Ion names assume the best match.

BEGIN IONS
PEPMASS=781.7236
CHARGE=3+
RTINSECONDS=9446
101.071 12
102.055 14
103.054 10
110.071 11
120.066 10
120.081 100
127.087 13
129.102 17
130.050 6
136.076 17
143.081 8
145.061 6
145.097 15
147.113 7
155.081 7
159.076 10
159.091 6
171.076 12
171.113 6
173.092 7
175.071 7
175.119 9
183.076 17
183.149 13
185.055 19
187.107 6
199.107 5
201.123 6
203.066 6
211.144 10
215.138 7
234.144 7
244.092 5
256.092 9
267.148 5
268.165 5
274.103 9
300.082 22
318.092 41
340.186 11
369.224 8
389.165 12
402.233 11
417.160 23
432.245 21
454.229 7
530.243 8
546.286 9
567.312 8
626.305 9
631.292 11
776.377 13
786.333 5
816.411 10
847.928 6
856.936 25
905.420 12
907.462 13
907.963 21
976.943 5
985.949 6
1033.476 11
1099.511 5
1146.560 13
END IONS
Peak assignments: y1 = 147.11, y2 = 234.14, y4 = 432.25, y5 = 546.29, y7 = 776.38, y8 = 905.42, y9 = 1033.48, y10 = 1146.56, y15 2+ = 856.94, y16 2+ = 907.46, b2 = 203.07, b3 = 318.09, b4 = 417.16, b5 = 530.24, b6 = 631.29, y1-H2O = 129.10, y15-H2O 2+ = 847.93, b2-H2O = 185.06, b3-H2O = 300.08, a2 = 175.07, a4 = 389.17, int PLE = 340.19, int PLEN = 454.23, int PLENI = 567.31, Imm-Q = 101.07, Imm-E = 102.06, y16 2+ isotope = 907.96
Peptide call: DSDVITPLENILQETENPTSK
Confidence: 0.99
Modified residues: none
Chemical formula: C99H163N25O40
Monoisotopic mass: 2342.1489 Da
Intensity explained: 48%
Source protein: Deoxyuridine 5'-triphosphate nucleotidohydrolase (bma-dut-1, A0A0K0JGF3)
Location: 4-24
Precursor neutral mass: 2342.149 Da

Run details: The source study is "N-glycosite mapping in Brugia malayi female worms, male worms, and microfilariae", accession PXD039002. Organism: Brugia malayi. Sample details: material: whole worms; time: adult male; treatment: PNGase F deglycosylation in 18O water; extract: total tryptic peptides (no enrichment). Digestion protease: trypsin. Source instrument: Q Exactive.